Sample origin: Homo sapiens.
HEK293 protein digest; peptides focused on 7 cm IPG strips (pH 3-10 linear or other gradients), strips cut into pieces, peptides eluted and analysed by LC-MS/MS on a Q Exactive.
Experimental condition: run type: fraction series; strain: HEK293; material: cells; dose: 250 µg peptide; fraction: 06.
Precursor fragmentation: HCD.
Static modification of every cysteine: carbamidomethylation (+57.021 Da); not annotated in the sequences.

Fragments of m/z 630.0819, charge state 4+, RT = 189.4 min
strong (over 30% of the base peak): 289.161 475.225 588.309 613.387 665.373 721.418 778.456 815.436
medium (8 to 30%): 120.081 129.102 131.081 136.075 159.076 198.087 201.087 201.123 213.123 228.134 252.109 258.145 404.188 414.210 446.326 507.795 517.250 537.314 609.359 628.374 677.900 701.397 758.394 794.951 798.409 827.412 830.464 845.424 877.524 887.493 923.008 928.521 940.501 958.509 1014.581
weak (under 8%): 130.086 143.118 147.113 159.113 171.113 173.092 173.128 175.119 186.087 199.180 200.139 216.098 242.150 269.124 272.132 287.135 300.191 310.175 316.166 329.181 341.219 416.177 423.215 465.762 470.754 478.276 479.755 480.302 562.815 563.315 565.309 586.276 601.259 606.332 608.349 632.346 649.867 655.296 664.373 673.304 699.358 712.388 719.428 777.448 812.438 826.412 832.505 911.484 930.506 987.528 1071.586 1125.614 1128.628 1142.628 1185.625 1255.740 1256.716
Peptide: SAVAGSAEANAFSVLQHVLGAGPHVK
Confidence: 99%
Precursor error: -6.0 ppm; Share of listed intensity explained: 41%; Backbone bonds with an ion: 19 of 25; Protein match: Cytochrome b-c1 complex subunit 2, mitochondrial (UQCRC2, P22695); Taxon: Homo sapiens; Order not shown by the fragments: S1-A2, G5-A7, G22-V25
Peaks accounted for:
147.113 y1
537.314 y5
608.349 y6
665.373 y7
778.456 y8
877.524 y9
1014.581 y10
507.795 y10^2
1142.628 y11
1255.740 y12
628.374 y12^2
677.900 y13^2
721.418 y14^2
794.951 y15^2
830.464 y16^2
887.493 y17^2
923.008 y18^2
987.528 y19^2
159.076 b2
258.145 b3
329.181 b4
129.102 y1-H2O
130.086 y1-NH3
1125.614 y11-NH3
563.315 y11-NH3^2
655.296 b8-H2O
131.081 a2
186.087 int GAG
198.087 int AGS-H2O
216.098 int AGS
228.134 int VAG
242.150 int AVA
287.135 int AGSA
300.191 int SVL
341.219 int VLQ
478.276 int VLQH
120.081 imm F